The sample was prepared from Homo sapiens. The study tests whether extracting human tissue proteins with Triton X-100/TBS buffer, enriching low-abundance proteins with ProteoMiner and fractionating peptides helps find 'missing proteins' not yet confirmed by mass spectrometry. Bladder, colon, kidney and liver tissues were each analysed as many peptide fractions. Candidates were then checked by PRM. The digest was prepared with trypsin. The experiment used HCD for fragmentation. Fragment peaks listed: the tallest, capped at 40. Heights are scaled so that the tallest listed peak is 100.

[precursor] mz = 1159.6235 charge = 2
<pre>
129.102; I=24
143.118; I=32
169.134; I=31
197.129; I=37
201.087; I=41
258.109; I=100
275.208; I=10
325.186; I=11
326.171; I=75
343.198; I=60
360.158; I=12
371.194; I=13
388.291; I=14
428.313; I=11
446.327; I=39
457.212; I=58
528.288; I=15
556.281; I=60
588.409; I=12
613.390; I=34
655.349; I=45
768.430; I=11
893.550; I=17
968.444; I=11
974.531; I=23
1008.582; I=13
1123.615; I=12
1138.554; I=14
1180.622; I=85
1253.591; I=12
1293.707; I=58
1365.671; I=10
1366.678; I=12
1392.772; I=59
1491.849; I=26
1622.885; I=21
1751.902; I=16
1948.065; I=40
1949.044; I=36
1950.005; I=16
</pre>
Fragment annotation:
y1-H2O 129.102
PV-CO internal 169.134
PV internal 197.129
b2 201.087
b3 258.109
y2 275.208
PVE internal 326.171
a4 343.198
VEM internal 360.158
b4 371.194
y3 388.291
PVEM internal 457.212
PVEMV internal 556.281
y5 588.409
PVEMVV internal 655.349
y8 893.550
y18(2+) 974.531
y9 1008.582
y10 1123.615
y11 1180.622
y12 1293.707
y13 1392.772
y14 1491.849
y15 1622.885
y18 1948.065
Ranking:
1) AEGIPVEMVVIGDDSAFTVLKK (confidence 0.99)
Modifications: none
Chemical formula: C104H172N24O33S
Calculated mass: 2317.2239 Da
Precursor mass error: +3.7 ppm
Share of listed intensity explained: 77%
Cleavages seen: 14 of 21
From protein: Triokinase/FMN cyclase (TKFC, Q3LXA3)
Location: 127-148
Neutral mass: 2317.232 Da
Order not shown by the fragments: A1-E2, P5-E7, S15-F17, T18-V19